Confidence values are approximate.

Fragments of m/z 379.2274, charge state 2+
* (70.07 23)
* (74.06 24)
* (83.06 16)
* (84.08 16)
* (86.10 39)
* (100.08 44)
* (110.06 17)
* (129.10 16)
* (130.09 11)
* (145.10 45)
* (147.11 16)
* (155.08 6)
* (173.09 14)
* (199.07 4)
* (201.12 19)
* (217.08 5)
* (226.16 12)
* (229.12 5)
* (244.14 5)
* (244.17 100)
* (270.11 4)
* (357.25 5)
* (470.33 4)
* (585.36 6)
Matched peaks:
- immonium P, 70.07
- immonium T, 74.06
- immonium K-NH3, 84.08
- immonium L/I, 86.10
- y_1-H2O, 129.10
- y_1-NH3, 130.09
- a_2, 145.10
- y_1, 147.11
- b_2-H2O, 155.08
- b_2, 173.09
- TD-H2O internal, 199.07
- DI-CO internal, 201.12
- TD internal, 217.08
- y_2-H2O, 226.16
- DI internal, 229.12
- y_2, 244.17
- b_3-H2O, 270.11
- y_3, 357.25
- y_4, 470.33
- y_5, 585.36
Candidates:
#1 ATDILPK (firm)
Modifications: none; Molecular formula: C34H60N8O11; Bonds covered: 5 of 6; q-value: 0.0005; Protein match: Heat shock protein 75 kDa, mitochondrial (TRAP1, Q12931); Residues: 376-382; Species: Homo sapiens; Measured neutral mass: 756.440 Da; Order not fixed by the main ion series: A1-T2

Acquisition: organism=Homo sapiens. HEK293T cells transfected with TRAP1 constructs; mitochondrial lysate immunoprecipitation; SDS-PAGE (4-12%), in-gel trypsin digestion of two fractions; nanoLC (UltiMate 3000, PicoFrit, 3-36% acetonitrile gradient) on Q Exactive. Sample details: strain: HEK293T; material: mitochondrial lysate pull-down; treatment: bait: TRAP1 wild type. Proteolysis: trypsin. Data were collected with HCD fragmentation on Q Exactive.